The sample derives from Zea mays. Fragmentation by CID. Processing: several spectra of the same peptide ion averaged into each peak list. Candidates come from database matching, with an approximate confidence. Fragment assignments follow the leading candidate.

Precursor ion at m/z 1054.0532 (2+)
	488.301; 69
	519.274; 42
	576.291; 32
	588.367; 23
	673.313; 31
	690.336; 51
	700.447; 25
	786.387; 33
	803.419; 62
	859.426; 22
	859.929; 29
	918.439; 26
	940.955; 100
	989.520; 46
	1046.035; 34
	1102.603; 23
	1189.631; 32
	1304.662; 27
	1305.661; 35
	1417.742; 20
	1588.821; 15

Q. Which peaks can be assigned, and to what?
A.
mz,ion
488.301,y4
700.447,y6 +LV
989.520,y8 +C(cam)E
1102.603,y9 +L
1189.631,y10 +S
1304.662,y11 +D
1417.742,y12 +I
859.426,y15++ +EGN
940.955,y16++ +Y
519.274,b4
576.291,b5 +G
690.336,b6 +N
803.419,b7 +I
918.439,b8 +D
673.313,b6-NH3
786.387,b7-NH3
859.929,y15++ isotope
1305.661,y11 isotope

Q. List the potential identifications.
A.
- LIYEGNIDSLC(cam)ELVDILK (very strong)

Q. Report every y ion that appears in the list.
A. y4, y6, y8, y9, y10, y11, y12, y15 and y16.

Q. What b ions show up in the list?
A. b4, b5, b6, b7 and b8.